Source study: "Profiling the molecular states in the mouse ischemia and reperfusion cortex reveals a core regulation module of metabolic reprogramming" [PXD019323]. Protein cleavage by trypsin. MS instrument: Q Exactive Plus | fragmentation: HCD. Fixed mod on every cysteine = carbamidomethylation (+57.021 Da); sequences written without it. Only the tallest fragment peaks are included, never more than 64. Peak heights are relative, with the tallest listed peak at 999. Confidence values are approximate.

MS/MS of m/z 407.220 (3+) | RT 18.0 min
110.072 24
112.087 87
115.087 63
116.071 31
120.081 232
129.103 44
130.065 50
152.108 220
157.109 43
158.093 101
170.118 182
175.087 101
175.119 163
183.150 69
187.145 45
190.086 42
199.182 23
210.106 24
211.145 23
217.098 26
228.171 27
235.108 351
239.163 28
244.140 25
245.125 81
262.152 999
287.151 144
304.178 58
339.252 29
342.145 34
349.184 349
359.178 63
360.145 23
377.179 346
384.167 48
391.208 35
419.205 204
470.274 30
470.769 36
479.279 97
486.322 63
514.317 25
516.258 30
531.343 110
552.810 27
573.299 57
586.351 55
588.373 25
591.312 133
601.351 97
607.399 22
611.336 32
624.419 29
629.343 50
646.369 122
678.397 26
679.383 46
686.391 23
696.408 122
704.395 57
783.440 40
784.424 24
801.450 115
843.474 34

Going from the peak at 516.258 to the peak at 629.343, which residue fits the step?
The peaks are 113.085 apart, matching leucine or isoleucine (L/I) with residue mass 113.084.

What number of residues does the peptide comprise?
Residues: 9.

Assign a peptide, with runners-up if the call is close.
{"DFRPLK[hydroxyisobutyryl]DSR": 0.90}

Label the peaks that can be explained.
112.087: imm. R-NH3, 120.081: imm. F, 157.109: y1-H2O, 158.093: y1-NH3, 175.119: y1, 183.150: int. PL-CO, 210.106: b3²⁺, 211.145: int. PL, 235.108: a2, 244.140: y2-H2O, 245.125: y2-NH3, 262.152: y2, 287.151: y4-H2O²⁺, 304.178: int. FR, 377.179: y3, 391.208: a3, 419.205: b3, 470.274: y7-H2O²⁺, 470.769: y7-NH3²⁺, 479.279: y7²⁺, 514.317: int. FRPL, 516.258: b4, 552.810: y8²⁺, 573.299: y4-H2O, 591.312: y4, 601.351: a5, 611.336: b5-H2O, 629.343: b5, 686.391: y5-H2O, 704.395: y5, 783.440: y6-H2O, 784.424: y6-NH3, 801.450: y6, 843.474: b6

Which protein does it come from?
Cell adhesion molecule 1 (Cadm1, Q8R5M8), residues 91 to 99.

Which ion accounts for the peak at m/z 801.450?
Peak at m/z 801.450, assigned y6: the last 6 residues (PLKDSR), charge 1+.

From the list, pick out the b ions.
b3, b4, b5 and b6.

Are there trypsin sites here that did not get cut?
No.